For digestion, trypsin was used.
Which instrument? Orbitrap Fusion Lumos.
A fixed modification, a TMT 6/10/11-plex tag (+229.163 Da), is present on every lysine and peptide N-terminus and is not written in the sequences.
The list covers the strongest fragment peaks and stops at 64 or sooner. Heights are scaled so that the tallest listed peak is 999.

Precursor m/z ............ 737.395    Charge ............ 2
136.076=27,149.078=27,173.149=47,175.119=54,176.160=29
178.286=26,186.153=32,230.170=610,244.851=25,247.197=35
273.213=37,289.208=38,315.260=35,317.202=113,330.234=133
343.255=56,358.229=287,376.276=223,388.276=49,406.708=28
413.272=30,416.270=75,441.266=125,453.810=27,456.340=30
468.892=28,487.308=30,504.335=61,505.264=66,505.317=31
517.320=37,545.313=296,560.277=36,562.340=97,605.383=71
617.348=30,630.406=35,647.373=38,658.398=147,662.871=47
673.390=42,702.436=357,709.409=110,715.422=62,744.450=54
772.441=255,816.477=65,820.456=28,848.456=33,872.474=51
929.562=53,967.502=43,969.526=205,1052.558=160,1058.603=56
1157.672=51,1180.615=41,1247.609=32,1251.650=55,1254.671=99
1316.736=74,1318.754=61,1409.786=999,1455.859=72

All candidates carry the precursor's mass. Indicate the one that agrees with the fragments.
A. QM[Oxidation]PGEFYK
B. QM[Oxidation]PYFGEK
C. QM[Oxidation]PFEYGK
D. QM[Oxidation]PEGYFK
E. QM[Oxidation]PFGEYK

Answer: B

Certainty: 99%
Peak assignments:
y1: 376.276
y2: 505.317
y3: 562.340
y4: 709.409
y5: 872.474
y6: 969.526
b1: 358.229
b2: 505.264
y2-H2O: 487.308
y3-NH3: 545.313
y7-CH4SO: 1052.558
b2-CH4SO: 441.266
b5-CH4SO: 848.456
a1: 330.234
immonium Y: 136.076
tag ion: 230.170